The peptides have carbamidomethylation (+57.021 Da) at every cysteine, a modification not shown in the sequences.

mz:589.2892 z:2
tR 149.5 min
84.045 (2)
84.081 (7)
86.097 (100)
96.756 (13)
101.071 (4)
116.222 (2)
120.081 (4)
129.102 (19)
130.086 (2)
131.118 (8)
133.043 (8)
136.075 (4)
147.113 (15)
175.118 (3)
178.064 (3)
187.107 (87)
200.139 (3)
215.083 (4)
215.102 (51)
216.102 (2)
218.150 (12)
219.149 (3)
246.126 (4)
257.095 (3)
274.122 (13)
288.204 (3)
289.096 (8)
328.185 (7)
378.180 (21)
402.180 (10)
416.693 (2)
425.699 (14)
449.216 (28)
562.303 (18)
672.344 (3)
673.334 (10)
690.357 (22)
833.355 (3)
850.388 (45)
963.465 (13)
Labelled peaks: 147.113 y(1) +K | 218.150 y(2) +A | 378.180 y(3) +C | 449.216 y(4) +A | 562.303 y(5) +I | 690.357 y(6) +Q | 850.388 y(7) +C | 425.699 y(7) 2+ | 963.465 y(8) +I | 215.102 b(2) +DV | 328.185 b(3) +I | 129.102 y(1)-H2O | 130.086 y(1)-NH3 | 200.139 y(2)-H2O | 673.334 y(6)-NH3 | 833.355 y(7)-NH3 | 187.107 a(2) | 246.126 internal IC-CO | 274.122 internal IC | 289.096 internal CQ | 402.180 internal ICQ | 84.045 Imm-Q-NH3 | 84.081 Imm-K-NH3 | 86.097 Imm-L/I | 101.071 Imm-Q | 133.043 Imm-C(cam)
Candidate peptides:
1) DVICQIACAK | 99%
Elemental formula: C48H84N14O16S2
Precursor error: +0.6 ppm
Source protein: Large ribosomal subunit protein uL18 (TRIADDRAFT_37180, B3RNF8)
Neutral mass: 1176.564 Da
Residues whose order the peaks leave open: D1-V2

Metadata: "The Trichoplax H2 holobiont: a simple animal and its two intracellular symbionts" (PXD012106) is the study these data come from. The sample was taken from Trichoplax sp. H2. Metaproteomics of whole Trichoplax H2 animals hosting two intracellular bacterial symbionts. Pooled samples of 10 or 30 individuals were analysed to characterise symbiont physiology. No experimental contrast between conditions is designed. Sample conditions: material: whole animals. Digest: trypsin. Spectra were acquired by HCD fragmentation; the instrument was Q Exactive.